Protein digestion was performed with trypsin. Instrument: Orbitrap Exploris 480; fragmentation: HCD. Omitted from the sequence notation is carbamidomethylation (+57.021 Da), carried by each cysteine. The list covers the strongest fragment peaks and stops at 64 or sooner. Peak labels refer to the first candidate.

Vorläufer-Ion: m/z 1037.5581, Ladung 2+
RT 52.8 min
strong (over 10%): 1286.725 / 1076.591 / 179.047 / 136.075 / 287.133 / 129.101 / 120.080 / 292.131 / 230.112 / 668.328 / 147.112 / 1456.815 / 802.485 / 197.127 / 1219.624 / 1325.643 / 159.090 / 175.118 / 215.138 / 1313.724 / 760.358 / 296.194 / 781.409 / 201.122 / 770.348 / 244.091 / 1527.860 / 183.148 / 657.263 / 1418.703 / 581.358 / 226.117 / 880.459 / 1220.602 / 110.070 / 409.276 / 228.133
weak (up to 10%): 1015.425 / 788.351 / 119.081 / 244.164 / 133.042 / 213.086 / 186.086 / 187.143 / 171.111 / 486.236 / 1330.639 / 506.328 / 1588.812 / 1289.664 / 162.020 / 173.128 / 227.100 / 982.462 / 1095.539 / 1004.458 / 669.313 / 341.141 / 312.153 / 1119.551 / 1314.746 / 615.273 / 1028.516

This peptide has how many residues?
Residue count: 20.

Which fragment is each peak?
mz,ion
147.112,y1
668.328,y6
781.409,y7
880.459,y8
1076.591,y10
1286.725,y12
1456.815,y14
1527.860,y15
230.112,b2
287.133,b3
788.351,b8
1095.539,b11
129.101,y1-H2O
213.086,b2-NH3
657.263,b7-H2O
770.348,b8-H2O
760.358,a8
296.194,internal PVV
409.276,internal IPVV
506.328,internal PIPVV
581.358,internal PVVITA
136.075,Imm-Y

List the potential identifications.
TQGMEAGLPIPVVITAYADK [fairly high, 90%]